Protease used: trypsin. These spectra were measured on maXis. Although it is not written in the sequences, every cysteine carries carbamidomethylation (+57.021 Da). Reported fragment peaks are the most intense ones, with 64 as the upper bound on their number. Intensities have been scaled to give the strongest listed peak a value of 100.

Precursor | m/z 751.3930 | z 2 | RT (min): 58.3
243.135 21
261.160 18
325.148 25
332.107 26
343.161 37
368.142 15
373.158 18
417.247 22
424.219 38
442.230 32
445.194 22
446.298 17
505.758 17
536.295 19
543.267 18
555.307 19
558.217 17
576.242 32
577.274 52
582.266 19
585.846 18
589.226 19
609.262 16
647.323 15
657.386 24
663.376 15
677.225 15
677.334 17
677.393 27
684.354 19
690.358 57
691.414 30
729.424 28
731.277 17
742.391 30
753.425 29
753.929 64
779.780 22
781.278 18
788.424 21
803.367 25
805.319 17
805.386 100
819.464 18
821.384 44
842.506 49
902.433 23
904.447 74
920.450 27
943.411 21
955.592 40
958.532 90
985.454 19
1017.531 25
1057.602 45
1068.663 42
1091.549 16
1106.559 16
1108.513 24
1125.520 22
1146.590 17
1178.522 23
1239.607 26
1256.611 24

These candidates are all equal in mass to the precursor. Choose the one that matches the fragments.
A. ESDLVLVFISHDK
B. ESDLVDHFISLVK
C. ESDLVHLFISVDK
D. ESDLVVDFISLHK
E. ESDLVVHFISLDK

Final answer: B, ESDLVDHFISLVK. Count of matched b and y ions: 5 for A, 8 for B, 5 for C, 5 for D and 5 for E.

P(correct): 90%
Peak assignments: b3 at 332.107, b4 at 445.194, y4 at 446.298, y10^2+ at 585.846, precursor-H2O^2+ at 742.391, b8 at 943.411, y8 at 958.532, y9 at 1057.602, b10-H2O at 1125.520, b11 at 1256.611